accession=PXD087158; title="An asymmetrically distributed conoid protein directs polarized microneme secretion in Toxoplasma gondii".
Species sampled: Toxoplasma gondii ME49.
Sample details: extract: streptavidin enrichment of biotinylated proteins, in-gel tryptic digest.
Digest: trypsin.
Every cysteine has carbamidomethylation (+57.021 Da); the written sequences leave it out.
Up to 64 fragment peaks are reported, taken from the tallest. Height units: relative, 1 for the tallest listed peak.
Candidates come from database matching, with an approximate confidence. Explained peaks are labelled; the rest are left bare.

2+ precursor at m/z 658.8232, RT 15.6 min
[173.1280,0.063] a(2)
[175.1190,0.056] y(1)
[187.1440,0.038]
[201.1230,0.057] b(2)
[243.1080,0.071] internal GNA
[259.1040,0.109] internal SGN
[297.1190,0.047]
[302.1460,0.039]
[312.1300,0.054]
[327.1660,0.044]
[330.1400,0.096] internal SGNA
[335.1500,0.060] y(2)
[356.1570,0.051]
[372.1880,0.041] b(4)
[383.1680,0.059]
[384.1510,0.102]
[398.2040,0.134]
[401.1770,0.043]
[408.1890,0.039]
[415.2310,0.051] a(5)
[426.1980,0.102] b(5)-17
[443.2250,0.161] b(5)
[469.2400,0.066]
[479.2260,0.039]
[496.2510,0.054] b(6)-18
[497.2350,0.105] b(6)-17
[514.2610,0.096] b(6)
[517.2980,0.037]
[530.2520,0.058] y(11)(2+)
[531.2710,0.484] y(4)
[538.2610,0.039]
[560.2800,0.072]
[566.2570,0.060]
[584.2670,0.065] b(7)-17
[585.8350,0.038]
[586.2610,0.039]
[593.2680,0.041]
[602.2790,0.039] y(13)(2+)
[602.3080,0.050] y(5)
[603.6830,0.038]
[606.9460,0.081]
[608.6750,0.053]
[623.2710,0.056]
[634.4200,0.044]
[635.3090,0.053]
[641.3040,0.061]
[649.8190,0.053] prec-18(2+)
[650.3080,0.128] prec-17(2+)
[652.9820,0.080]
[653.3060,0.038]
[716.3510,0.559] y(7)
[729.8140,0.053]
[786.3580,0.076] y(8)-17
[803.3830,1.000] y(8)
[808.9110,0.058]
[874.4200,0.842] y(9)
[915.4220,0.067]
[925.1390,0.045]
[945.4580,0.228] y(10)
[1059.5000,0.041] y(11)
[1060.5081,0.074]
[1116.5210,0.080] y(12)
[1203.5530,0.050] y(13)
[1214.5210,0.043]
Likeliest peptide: LSGNAASGGAPVCR, secure, 99%
PTMs: only the fixed ones
Calculated mass: 1315.6303 Da
Precursor error: +1.2 ppm
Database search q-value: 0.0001
Observed mass: 1315.632 Da
Order not shown by the fragments: P11-V12